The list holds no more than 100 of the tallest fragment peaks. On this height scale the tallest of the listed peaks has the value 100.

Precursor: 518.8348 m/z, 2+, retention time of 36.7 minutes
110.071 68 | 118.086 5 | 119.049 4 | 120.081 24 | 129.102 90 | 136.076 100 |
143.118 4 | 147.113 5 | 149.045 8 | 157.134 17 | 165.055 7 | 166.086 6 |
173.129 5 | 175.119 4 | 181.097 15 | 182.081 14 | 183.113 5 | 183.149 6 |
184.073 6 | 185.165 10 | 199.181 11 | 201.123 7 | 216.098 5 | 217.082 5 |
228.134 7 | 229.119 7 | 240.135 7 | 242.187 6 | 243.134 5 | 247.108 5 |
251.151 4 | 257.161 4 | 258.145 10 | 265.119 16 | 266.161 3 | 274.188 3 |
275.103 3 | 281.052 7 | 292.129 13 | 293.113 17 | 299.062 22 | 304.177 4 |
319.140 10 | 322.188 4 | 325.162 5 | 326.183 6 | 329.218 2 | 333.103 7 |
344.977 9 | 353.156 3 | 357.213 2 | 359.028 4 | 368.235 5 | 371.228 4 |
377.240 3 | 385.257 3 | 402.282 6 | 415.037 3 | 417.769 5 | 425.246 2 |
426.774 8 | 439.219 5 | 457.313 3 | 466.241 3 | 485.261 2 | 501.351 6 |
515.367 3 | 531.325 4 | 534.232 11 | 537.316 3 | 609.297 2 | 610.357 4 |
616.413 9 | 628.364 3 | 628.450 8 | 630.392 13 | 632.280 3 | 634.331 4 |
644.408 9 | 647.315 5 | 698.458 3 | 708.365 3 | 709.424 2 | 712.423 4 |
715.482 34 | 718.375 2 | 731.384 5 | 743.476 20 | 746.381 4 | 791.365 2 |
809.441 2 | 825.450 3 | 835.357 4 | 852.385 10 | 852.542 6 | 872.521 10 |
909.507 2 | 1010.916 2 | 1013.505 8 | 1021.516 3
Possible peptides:
- ALHSLLKRV	almost certain
Modified residues: none; Explained intensity: 20%; Bond coverage: 7 of 8; Source protein: Protein virilizer homolog (VIRMA, Q69YN4); Residues: 1374-1382; Species: Homo sapiens; Precursor neutral mass: 1035.655 Da; Order not shown by the fragments: A1-L2
Annotated peaks:
110.071,immonium H
715.482,y6
157.134,a2
426.774,y7 2+
628.450,y5
852.542,y7
402.282,y3
417.769,y7-H2O 2+
118.086,y1
322.188,b3
257.161,y2-NH3
304.177,b3-H2O
274.188,y2
385.257,y3-NH3
515.367,y4
698.458,y6-NH3

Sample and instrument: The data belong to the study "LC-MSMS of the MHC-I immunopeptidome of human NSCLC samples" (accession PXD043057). The specimen is from Homo sapiens. Sample details: material: lung tumor tissue; clinical group: non-small cell lung carcinoma; extract: MHC class I immunoprecipitation (W6/32), eluted peptides. The peptides were analyzed without enzymatic digestion. Spectra from orbitrap.